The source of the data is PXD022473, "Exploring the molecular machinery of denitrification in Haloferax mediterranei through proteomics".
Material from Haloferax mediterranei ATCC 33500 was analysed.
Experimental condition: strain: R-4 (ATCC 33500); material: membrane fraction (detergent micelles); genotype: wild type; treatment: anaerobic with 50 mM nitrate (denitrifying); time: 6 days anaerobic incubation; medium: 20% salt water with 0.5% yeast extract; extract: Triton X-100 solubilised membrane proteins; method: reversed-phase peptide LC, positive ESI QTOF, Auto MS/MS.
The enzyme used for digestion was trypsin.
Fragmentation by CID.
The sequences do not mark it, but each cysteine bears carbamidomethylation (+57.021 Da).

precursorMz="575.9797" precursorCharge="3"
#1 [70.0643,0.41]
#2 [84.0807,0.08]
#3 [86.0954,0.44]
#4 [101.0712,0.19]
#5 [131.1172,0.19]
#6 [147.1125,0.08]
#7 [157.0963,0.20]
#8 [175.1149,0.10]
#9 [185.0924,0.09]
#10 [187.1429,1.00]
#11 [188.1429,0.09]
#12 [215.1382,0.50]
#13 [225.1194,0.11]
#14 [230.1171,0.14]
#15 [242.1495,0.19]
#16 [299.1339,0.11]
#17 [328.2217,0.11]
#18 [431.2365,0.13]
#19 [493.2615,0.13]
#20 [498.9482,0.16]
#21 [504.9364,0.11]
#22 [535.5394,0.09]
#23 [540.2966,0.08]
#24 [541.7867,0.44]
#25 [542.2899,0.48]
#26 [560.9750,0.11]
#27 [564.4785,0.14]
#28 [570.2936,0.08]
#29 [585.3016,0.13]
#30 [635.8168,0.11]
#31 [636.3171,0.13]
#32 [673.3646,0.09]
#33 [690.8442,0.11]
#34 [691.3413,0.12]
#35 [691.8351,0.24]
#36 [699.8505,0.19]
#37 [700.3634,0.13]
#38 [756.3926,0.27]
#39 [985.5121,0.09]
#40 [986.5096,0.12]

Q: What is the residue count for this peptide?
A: Number of residues: 15.

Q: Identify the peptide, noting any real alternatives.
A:
1. TLLQTSPPSQFHLEK [high, 99%]

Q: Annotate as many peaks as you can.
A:
immonium P 70.0643
immonium K-NH3 84.0807
immonium L/I 86.0954
immonium Q 101.0712
y1 147.1125
int. SP-CO 157.0963
int. SP 185.0924
a2 187.1429
b2 215.1382
int. LQ 242.1495
b3 328.2217
y8++ 493.2615
b5-NH3 540.2966
y9++ 541.7867
y14+++ 542.2899
precursor-NH3+++ 570.2936
y10++ 585.3016
y11++ 635.8168
y11++ iso1 636.3171
y5 673.3646
y12-H2O++ 690.8442
y12-NH3++ 691.3413
y12++ 699.8505
y13++ 756.3926
y8 985.5121